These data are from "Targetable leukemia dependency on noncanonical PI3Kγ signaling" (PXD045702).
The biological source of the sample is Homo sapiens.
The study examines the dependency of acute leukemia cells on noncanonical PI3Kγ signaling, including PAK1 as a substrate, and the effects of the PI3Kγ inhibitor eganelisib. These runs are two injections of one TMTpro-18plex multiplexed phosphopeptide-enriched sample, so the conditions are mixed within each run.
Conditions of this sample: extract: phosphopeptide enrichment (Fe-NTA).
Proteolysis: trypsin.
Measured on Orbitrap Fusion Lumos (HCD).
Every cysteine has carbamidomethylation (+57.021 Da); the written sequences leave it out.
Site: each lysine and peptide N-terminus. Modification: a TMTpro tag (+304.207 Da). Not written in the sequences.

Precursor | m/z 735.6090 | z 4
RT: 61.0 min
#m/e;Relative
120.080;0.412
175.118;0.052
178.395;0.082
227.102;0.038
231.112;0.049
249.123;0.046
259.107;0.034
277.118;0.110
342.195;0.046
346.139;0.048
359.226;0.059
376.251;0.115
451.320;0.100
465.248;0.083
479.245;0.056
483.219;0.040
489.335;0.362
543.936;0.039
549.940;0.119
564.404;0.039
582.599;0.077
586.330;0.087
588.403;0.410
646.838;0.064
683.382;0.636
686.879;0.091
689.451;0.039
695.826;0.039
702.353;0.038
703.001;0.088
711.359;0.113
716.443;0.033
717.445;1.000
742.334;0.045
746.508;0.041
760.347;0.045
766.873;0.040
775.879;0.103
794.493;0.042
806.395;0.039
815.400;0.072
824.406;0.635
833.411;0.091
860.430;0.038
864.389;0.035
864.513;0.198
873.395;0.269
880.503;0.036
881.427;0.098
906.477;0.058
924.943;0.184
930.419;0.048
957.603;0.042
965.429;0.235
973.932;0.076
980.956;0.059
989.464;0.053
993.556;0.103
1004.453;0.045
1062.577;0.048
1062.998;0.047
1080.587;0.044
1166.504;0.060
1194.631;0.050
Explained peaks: y1 175.118, y5 586.330, y6 683.382, y6++ 342.195, y9 1004.453, y12++ 695.826, y13++ 760.347, y15++ 873.395, y15+++ 582.599, y16++ 930.419, y17++ 973.932, b1 376.251, b2 489.335, b3 588.403, b4 717.445, b5 864.513, b6 993.556, b7 1080.587, b8 1194.631, y9-H3PO4 906.477, y12-H3PO4++ 646.838, y13-H3PO4++ 711.359, y14-H3PO4++ 775.879, y15-H3PO4++ 824.406, y15-H2O++ 864.389, y16-H3PO4++ 881.427, y17-H3PO4++ 924.943, y18-H3PO4++ 989.464, y19-H3PO4++ 1062.998, b7-H2O 1062.577, a4 689.451, int PE 227.102, int EF-CO 249.123, int EF-H2O 259.107, int EF 277.118, int PEETRE 742.334, immonium F 120.080
Ranking:
- ALVEFESNPEETREPGS(ph)PPSVQR (very high, 99%)
PTMs: phosphorylation on S17
Elemental formula: C117[13C]7H197N32[15N]2O46P
Intensity explained: 77%
Cleavages seen: 14 of 22
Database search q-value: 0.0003
Organism: Homo sapiens
Precursor neutral mass: 2938.407 Da
Order not fixed by the main ion series: P9-E10, T12-E14, P15-S17, P19-Q22